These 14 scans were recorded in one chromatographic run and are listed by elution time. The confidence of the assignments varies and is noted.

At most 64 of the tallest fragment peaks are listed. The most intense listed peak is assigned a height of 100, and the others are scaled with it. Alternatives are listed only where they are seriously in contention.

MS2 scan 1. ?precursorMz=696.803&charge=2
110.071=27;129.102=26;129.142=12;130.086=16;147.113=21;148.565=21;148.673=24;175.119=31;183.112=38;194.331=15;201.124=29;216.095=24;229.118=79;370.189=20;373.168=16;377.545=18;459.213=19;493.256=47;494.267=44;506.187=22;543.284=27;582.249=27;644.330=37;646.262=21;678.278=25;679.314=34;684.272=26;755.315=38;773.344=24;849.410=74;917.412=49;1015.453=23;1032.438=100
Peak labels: 110.071 -> imm. H | 129.102 -> y1-18 | 130.086 -> y1-17 | 147.113 -> y1 | 201.124 -> a2 | 229.118 -> b2 | 459.213 -> y9(2+) | 582.249 -> y11(2+) | 644.330 -> y6 | 917.412 -> y9 | 1032.438 -> y10
Call: LDMDGSETGHAMK isolated at M+1
Chance of being right: 0.90
Runners-up: none

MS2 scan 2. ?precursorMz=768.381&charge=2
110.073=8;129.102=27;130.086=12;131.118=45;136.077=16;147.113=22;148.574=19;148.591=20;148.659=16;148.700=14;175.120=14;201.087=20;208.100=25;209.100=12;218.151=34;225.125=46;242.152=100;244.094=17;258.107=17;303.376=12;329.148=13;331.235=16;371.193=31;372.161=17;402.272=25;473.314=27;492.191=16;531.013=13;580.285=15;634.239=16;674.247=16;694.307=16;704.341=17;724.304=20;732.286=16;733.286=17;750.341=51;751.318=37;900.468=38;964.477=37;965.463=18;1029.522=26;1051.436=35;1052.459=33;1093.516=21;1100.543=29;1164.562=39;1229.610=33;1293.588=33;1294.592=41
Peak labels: 129.102 -> y1-18 | 130.086 -> y1-17 | 147.113 -> y1 | 218.151 -> y2 | 225.125 -> b2-17 | 242.152 -> b2 | 329.148 -> int. QEA | 331.235 -> y3 | 371.193 -> b3 | 402.272 -> y4 | 473.314 -> y5 | 964.477 -> y9 | 1029.522 -> y10-64 | 1093.516 -> y10 | 1164.562 -> y11 | 1229.610 -> y12-64 | 1293.588 -> y12 | 1294.592 -> y12+i
Call: LQEAESQM[+15.9949]EAALAK isolated at M+1
Chance of being right: 0.99
Runners-up: none

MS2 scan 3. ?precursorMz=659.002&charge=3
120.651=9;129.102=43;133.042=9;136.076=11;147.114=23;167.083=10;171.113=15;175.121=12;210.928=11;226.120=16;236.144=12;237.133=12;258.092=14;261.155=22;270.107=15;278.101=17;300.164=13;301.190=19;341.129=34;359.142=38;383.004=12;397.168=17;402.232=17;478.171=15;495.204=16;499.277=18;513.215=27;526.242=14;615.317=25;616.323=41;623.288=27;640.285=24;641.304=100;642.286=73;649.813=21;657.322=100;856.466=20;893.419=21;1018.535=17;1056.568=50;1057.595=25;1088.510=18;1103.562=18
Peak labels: 129.102 -> y1-18 | 147.114 -> y1 | 171.113 -> b2 | 261.155 -> y2 | 640.285 -> y6-17 | 657.322 -> y6 | 856.466 -> y8 | 1056.568 -> y10
Call: IGETEM[+15.9949]QISLAKPPSDNK isolated at M+1
Chance of being right: 0.90
Runners-up: none

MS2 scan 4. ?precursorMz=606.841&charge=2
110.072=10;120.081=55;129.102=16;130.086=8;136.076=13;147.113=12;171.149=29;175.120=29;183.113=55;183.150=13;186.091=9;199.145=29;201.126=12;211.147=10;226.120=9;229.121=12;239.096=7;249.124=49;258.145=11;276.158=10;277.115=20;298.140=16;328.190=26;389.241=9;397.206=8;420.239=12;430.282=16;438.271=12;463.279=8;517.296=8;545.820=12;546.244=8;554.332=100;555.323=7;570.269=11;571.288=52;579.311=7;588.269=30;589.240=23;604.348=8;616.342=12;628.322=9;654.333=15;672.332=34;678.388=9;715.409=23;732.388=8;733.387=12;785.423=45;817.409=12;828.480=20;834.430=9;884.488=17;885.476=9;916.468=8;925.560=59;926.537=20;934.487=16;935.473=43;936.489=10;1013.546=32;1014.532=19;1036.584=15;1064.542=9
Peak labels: 171.149 -> a2 | 175.120 -> y1 | 199.145 -> b2 | 328.190 -> b3 | 571.288 -> y5 | 654.333 -> y6-18 | 672.332 -> y6 | 785.423 -> y7 | 884.488 -> y8 | 1013.546 -> y9
Call: VVEVLTPSPDR isolated at M+1
Chance of being right: 0.99
Runners-up: none

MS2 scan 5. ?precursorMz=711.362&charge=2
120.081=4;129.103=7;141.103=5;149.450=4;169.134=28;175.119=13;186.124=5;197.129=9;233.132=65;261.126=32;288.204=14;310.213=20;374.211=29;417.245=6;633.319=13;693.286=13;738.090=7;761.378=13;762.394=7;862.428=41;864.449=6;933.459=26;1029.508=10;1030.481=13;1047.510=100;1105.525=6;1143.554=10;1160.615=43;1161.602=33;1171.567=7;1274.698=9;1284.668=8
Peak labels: 175.119 -> y1 | 197.129 -> b2-64 | 233.132 -> a2 | 261.126 -> b2 | 288.204 -> y2 | 310.213 -> b3-64 | 374.211 -> b3 | 417.245 -> y3 | 633.319 -> y5 | 761.378 -> y6 | 862.428 -> y7 | 933.459 -> y8 | 1030.481 -> y9-17 | 1047.510 -> y9 | 1143.554 -> y10-17
Call: M[+15.9949]LINATQSEELR isolated at M+1
Chance of being right: 0.99
Runners-up: none

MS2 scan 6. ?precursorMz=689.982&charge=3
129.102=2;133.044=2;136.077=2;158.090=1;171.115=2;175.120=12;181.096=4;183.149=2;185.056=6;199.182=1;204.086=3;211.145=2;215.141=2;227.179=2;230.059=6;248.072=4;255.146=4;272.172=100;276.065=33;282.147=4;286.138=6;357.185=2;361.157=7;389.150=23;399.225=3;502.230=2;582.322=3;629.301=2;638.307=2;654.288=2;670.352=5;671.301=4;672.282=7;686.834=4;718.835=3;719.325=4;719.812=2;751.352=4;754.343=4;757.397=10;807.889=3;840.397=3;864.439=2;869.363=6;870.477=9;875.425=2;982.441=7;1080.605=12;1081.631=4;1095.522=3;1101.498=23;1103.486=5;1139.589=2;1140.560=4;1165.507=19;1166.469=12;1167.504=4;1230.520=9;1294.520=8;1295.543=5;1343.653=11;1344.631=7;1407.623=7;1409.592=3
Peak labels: 133.044 -> a1 | 136.077 -> imm. Y | 175.120 -> y1 | 248.072 -> a2 | 255.146 -> y2-17 | 272.172 -> y2 | 276.065 -> b2 | 361.157 -> a3 | 389.150 -> b3 | 502.230 -> b4 | 686.834 -> y12-64(2+) | 718.835 -> y12(2+)
Call: C[+57.0215]DILEPATM[+15.9949]QGYERDPR isolated at M+1
Chance of being right: 0.85
Runners-up: anything else (0.15)

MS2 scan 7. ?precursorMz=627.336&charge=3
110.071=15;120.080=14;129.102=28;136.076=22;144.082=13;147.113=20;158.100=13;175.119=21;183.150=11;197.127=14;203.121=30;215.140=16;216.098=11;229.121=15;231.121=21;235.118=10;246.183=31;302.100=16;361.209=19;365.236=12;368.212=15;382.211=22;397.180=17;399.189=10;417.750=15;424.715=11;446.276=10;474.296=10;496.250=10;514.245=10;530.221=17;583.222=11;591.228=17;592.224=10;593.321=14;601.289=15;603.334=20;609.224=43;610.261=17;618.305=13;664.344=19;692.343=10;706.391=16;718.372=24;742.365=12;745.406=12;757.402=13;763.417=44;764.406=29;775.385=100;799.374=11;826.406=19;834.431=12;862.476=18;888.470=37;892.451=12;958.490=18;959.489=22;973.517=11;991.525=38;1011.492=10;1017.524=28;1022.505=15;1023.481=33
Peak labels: 110.071 -> imm. H | 129.102 -> y1-18 | 147.113 -> y1 | 229.121 -> int. VE | 235.118 -> int. HP | 246.183 -> y2 | 302.100 -> int. GDE | 361.209 -> y3 | 365.236 -> b3 | 382.211 -> b7(2+) | 399.189 -> int. PSDV | 474.296 -> y4 | 603.334 -> y5 | 664.344 -> b6 | 718.372 -> y6 | 745.406 -> b7-18 | 763.417 -> b7 | 775.385 -> y7 | 826.406 -> y15(2+) | 862.476 -> b8 | 888.470 -> y8 | 973.517 -> b9-18 | 991.525 -> b9 | 1017.524 -> y9
Call: VKHPSDVVEIGDEIDVK isolated at M+1
Chance of being right: 0.99
Runners-up: none

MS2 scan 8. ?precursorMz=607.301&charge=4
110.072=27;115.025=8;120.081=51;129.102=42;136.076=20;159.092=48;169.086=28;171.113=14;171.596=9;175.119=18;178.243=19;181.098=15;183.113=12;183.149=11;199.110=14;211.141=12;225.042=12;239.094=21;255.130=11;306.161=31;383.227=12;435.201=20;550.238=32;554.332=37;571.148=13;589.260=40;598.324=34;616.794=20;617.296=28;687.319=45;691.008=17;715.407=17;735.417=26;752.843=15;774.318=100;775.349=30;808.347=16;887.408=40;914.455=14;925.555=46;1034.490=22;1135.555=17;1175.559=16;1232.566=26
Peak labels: 110.072 -> imm. H | 120.081 -> imm. F | 159.092 -> imm. W | 171.113 -> int. TP-28 | 175.119 -> y1 | 181.098 -> int. TP-18 | 199.110 -> int. TP | 211.141 -> b2-17 | 306.161 -> y2 | 435.201 -> y3 | 550.238 -> y4 | 616.794 -> y10(2+) | 617.296 -> y10(2+)+i | 687.319 -> y12-17(2+) | 735.417 -> b6 | 752.843 -> y14(2+) | 774.318 -> y6 | 887.408 -> y7 | 1034.490 -> y8 | 1232.566 -> y10
Call: KVEQLHWGGGTPTFISHDEMR isolated at M+1
Chance of being right: 0.99
Runners-up: none

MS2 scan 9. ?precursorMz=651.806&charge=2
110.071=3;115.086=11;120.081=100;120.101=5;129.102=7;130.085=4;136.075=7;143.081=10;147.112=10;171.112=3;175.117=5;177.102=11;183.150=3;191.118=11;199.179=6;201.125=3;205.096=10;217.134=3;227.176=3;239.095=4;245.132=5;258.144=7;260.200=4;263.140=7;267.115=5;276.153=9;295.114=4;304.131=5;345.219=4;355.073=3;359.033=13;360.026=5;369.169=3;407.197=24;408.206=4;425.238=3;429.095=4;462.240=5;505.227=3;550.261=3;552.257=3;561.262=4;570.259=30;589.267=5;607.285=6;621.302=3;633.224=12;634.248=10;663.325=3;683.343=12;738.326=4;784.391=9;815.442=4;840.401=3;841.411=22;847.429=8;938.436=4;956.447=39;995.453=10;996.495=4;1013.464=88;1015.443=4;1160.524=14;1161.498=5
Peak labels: 115.086 -> a2 | 120.081 -> imm. F | 129.102 -> y1-18 | 130.085 -> y1-17 | 136.075 -> imm. Y | 143.081 -> b2 | 147.112 -> y1 | 177.102 -> int. FG-28 | 205.096 -> int. FG | 258.144 -> y2-18 | 276.153 -> y2 | 407.197 -> y3 | 552.257 -> y4-18 | 570.259 -> y4 | 607.285 -> y11-18(2+) | 683.343 -> y5 | 784.391 -> y6 | 841.411 -> y7 | 938.436 -> y8-18 | 956.447 -> y8 | 995.453 -> y9-18 | 1013.464 -> y9 | 1160.524 -> y10
Call: AAFGN[+0.9840]GTLYMEK
Chance of being right: 0.99
Runners-up: none

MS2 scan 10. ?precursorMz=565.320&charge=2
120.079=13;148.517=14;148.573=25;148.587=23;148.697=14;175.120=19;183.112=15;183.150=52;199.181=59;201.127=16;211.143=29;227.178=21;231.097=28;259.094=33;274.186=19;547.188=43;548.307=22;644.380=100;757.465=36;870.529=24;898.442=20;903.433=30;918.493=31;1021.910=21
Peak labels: 175.120 -> y1 | 231.097 -> a2 | 259.094 -> b2 | 274.186 -> y2 | 644.380 -> y6 | 757.465 -> y7 | 870.529 -> y8
Call: EEIIGLAEVR isolated at M+1
Chance of being right: 0.85
Runners-up: EEILQILDR isolated at M+1 (0.10)

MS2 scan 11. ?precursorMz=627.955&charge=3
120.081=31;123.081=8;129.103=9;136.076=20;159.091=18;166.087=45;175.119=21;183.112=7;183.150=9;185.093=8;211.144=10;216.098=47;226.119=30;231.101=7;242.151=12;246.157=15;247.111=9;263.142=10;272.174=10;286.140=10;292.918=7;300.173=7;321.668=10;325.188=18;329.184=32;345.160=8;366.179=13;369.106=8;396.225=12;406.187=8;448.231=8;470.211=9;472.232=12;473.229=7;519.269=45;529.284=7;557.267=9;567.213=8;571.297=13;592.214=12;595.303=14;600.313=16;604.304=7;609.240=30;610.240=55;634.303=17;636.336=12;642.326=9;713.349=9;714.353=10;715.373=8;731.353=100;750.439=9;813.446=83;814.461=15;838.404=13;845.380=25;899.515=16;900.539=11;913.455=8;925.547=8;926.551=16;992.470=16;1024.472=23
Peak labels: 120.081 -> imm. F | 159.091 -> imm. W | 175.119 -> y1 | 183.112 -> b2-64 | 247.111 -> b2 | 325.188 -> int. PQV | 345.160 -> int. AWS | 366.179 -> y6(2+) | 396.225 -> int. PQVA | 448.231 -> y3 | 519.269 -> y4 | 571.297 -> b5 | 634.303 -> y5 | 642.326 -> b6 | 713.349 -> y6-18 | 714.353 -> y6-18+i | 731.353 -> y6 | 845.380 -> y7 | 992.470 -> y8
Call: VM[+15.9949]PQVASC[+57.0215]FNPDAWSR isolated at M+1
Chance of being right: 0.99
Runners-up: none

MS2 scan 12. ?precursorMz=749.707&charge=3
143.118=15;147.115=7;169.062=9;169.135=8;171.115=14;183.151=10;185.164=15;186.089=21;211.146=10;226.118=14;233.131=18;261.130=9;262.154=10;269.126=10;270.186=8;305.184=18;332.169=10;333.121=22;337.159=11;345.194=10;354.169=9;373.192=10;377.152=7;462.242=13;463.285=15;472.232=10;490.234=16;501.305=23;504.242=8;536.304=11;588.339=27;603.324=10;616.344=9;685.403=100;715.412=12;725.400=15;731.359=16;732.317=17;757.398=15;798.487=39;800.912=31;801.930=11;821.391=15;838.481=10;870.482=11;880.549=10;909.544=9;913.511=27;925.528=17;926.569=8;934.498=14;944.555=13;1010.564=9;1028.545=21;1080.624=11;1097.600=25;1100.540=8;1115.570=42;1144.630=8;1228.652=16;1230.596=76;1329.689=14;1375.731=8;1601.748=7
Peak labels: 147.115 -> y1 | 169.062 -> b2-17 | 186.089 -> b2 | 226.118 -> int. PGA | 269.126 -> b3-64 | 305.184 -> y3 | 332.169 -> int. M[+15.9949]IA | 333.121 -> b3 | 373.192 -> int. PGAF | 501.305 -> y5 | 588.339 -> y6 | 725.400 -> y7 | 800.912 -> y16(2+) | 821.391 -> b16-17(2+) | 838.481 -> y8 | 1010.564 -> y10 | 1097.600 -> y11 | 1228.652 -> y12 | 1375.731 -> y13
Call: GQM[+15.9949]IAEPGAFMSTALHSPVTGK isolated at M+1
Chance of being right: 0.99
Runners-up: none

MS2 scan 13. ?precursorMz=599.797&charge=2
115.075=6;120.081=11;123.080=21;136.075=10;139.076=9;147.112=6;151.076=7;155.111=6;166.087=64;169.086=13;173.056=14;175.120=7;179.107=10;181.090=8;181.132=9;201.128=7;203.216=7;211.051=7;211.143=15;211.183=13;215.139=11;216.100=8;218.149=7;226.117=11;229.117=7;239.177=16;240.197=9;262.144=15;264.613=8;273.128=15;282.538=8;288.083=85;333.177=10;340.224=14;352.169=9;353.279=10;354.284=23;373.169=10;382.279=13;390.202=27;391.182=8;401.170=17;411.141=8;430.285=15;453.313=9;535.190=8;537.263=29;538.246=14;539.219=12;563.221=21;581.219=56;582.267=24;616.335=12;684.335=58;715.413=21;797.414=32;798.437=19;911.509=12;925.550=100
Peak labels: 120.081 -> imm. F | 147.112 -> y1 | 173.056 -> b2 | 262.144 -> y2 | 288.083 -> b3 | 333.177 -> y3 | 373.169 -> y4-17 | 390.202 -> y4 | 401.170 -> b4 | 537.263 -> y5 | 684.335 -> y6 | 797.414 -> y7
Call: DGDLIFFGADK isolated at M+1
Chance of being right: 0.99
Runners-up: none

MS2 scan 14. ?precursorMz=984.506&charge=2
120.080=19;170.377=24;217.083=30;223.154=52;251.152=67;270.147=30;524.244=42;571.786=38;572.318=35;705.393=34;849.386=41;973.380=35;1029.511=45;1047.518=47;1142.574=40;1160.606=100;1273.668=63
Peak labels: 217.083 -> int. SE | 223.154 -> a2 | 251.152 -> b2 | 571.786 -> b11-18(2+) | 1029.511 -> b10-18 | 1047.518 -> b10 | 1142.574 -> b11-18 | 1160.606 -> b11 | 1273.668 -> b12
Call: HLPEDLSGPTLIATSESSL isolated at M+1
Chance of being right: 0.60
Runners-up: anything else (0.40)

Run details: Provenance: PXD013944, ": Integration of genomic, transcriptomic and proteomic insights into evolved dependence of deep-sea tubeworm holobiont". Experimental condition: organism: Paraescarpia echinospica with endosymbiont; material: trophosome; setting: deep-sea cold seep. Digestion of the proteins employed trypsin. The data come from LTQ Orbitrap.